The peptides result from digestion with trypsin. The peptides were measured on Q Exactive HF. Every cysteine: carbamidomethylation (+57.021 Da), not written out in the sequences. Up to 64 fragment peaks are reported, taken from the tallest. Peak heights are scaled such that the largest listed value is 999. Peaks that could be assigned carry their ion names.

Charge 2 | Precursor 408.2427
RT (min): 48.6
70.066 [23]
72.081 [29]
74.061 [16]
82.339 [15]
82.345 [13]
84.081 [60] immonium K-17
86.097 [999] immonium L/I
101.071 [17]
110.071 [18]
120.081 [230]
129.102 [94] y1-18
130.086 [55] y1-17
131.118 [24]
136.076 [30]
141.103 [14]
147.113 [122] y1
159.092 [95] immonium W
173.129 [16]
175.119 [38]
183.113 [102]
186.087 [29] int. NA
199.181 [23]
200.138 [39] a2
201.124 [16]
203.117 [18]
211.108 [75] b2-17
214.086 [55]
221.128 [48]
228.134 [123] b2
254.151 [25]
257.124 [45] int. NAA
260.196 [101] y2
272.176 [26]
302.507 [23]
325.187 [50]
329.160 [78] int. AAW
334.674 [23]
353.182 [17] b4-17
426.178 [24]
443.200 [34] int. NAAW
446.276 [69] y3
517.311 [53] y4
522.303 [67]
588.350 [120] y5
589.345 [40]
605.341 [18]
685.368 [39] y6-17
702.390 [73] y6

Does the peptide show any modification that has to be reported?
No modification to report.

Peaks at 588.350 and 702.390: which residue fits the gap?
They sit 114.040 apart, and that matches asparagine (N) (residue mass 114.043).

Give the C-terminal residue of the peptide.
Lysine (K)

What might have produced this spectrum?
LNAAWLK
P(correct): 0.99

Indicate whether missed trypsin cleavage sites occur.
Zero.

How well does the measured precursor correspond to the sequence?
Against the calculated m/z of 408.2423, the error is +0.9 ppm.

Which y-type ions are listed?
y1, y2, y3, y4, y5 and y6.